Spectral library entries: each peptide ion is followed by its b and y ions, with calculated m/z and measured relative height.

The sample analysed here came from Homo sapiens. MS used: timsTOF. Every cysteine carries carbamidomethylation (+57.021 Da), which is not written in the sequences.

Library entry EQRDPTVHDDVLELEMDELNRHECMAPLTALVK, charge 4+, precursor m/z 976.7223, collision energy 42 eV
1336.622/61 (b22++)
1250.106/52 (y21++)
1129.042/39 (y19++)
1078.491/8 (b9+)
1064.521/84 (y18++)
943.565/42 (y9+)
888.924/80 (b15++)
826.405/37 (b7+)
824.402/21 (b14++)
812.524/35 (y8+)
741.487/52 (y7+)
727.337/33 (b6+)
703.339/46 (b12++)
646.797/46 (b11++)
597.263/73 (b10++)
531.350/32 (y5+)
529.237/58 (b4+)
482.236/86 (b8++)
472.286/100 (y9++)
430.302/61 (y4+)

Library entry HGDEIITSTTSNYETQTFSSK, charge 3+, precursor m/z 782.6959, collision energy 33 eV
1291.580/65 (y11+)
1204.548/7 (y10+)
1142.532/50 (b11+)
1100.487/38 (b20++)
1090.505/58 (y9+)
1055.500/33 (b10+)
954.465/69 (y17++)
954.453/45 (b9+)
939.921/42 (b17++)
927.442/74 (y8+)
853.405/20 (b8+)
841.381/84 (y15++)
798.399/86 (y7+)
790.857/60 (y14++)
774.844/61 (b14++)
766.373/44 (b7+)
747.341/50 (y13++)
710.323/100 (b13++)
697.352/24 (y6+)
665.325/19 (b6+)
646.294/87 (y11++)
569.293/50 (y5+)
552.241/95 (b5+)
545.756/41 (y9++)
528.254/75 (b10++)
468.245/60 (y4+)
439.157/45 (b4+)
383.690/51 (b7++)
321.177/39 (y3+)

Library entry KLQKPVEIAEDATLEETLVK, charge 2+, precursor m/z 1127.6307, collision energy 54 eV
1536.863/53 (b14+)
1118.594/21 (y10+)
936.588/64 (b8+)
823.504/49 (b7+)
718.398/20 (y6+)
694.461/27 (b6+)
498.340/100 (b4+)
370.245/68 (b3+)
359.265/74 (y3+)

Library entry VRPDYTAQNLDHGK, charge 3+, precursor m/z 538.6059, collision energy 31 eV
1273.617/8 (b11+)
1158.590/2 (b10+)
1045.506/7 (b9+)
931.463/38 (b8+)
882.443/14 (y8+)
811.406/15 (y7+)
803.405/100 (b7+)
734.352/2 (b13++)
732.367/92 (b6+)
683.347/50 (y6+)
637.312/4 (b11++)
631.320/79 (b5+)
631.294/18 (y11++)
573.781/15 (y10++)
569.304/41 (y5+)
523.257/32 (b9++)
492.249/25 (y9++)
468.257/63 (b4+)
456.220/55 (y4+)
366.687/22 (b6++)
353.230/16 (b3+)
342.177/14 (y6++)
341.193/22 (y3+)
285.156/2 (y5++)
256.177/16 (b2+)

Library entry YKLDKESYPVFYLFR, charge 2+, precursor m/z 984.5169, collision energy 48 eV
1223.631/32 (b10+)
1191.620/40 (y9+)
1124.562/22 (b9+)
1104.588/45 (y8+)
1027.510/100 (b8+)
941.524/21 (y7+)
864.446/57 (b7+)
844.472/35 (y6+)
777.414/35 (b6+)
648.372/82 (b5+)
598.335/58 (y4+)
520.277/58 (b4+)

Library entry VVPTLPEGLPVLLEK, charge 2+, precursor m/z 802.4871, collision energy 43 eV
1405.830/24 (y13+)
1094.646/100 (y10+)
997.593/47 (y9+)
868.550/32 (y8+)
811.529/55 (y7+)
698.445/60 (y6+)
502.324/19 (y4+)
389.239/44 (y3+)
276.155/65 (y2+)

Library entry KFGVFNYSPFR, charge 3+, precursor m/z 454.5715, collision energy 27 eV
783.378/26 (y6+)
693.372/64 (b6+)
669.336/43 (y5+)
579.329/81 (b5+)
506.272/34 (y4+)
432.261/63 (b4+)
419.240/100 (y3+)
333.192/56 (b3+)

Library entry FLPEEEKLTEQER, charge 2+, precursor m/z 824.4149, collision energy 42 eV
1387.670/48 (y11+)
1290.617/57 (y10+)
1161.575/28 (y9+)
1032.532/35 (y8+)
986.519/17 (b8+)
903.489/52 (y7+)
873.435/36 (b7+)
775.394/100 (y6+)
745.340/41 (b6+)
662.310/99 (y5+)
616.298/26 (b5+)
561.263/58 (y4+)
432.220/50 (y3+)
358.213/6 (b3+)
261.160/52 (b2+)

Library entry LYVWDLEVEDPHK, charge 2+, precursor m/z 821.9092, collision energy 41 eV
1529.727/9 (y12+)
1366.664/31 (y11+)
1359.647/15 (b11+)
1267.595/53 (y10+)
1081.516/20 (y9+)
1018.524/16 (b8+)
966.489/39 (y8+)
853.405/55 (y7+)
790.413/44 (b6+)
724.362/62 (y6+)
677.329/32 (b5+)
625.294/17 (y5+)
562.302/31 (b4+)
496.251/24 (y4+)
381.224/100 (y3+)
376.223/37 (b3+)
284.172/20 (y2+)
277.155/77 (b2+)

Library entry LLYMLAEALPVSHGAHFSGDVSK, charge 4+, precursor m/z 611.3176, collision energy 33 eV
1424.692/25 (y14+)
1228.571/27 (y12+)
1004.480/30 (y10+)
947.458/18 (y9+)
905.480/14 (b8+)
904.950/44 (y18++)
869.431/56 (y17++)
834.443/55 (b7+)
804.910/37 (y16++)
739.362/32 (y7+)
712.849/66 (y14++)
634.363/66 (b5+)
614.789/100 (y12++)
592.294/22 (y6+)
505.262/7 (y5+)
474.233/38 (y9++)

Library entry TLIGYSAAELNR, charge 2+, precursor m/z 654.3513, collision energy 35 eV
1206.648/25 (y11+)
1093.564/47 (y10+)
980.480/100 (y9+)
923.458/59 (y8+)
906.457/32 (b9+)
777.414/18 (b8+)
760.395/87 (y7+)
706.377/25 (b7+)
673.363/45 (y6+)
635.340/37 (b6+)
602.326/47 (y5+)
548.308/16 (b5+)
531.289/28 (y4+)
402.246/17 (y3+)
385.245/32 (b4+)
328.223/27 (b3+)
215.139/33 (b2+)

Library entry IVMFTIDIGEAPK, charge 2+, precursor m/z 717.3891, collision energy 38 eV
1320.687/30 (y12+)
1221.618/45 (y11+)
1090.578/30 (y10+)
943.509/67 (y9+)
842.462/16 (y8+)
820.427/33 (b7+)
729.378/27 (y7+)
705.400/28 (b6+)
614.351/100 (y6+)
592.316/25 (b5+)
501.267/25 (y5+)
491.269/30 (b4+)
444.245/30 (y4+)
344.200/43 (b3+)
315.203/52 (y3+)
244.166/49 (y2+)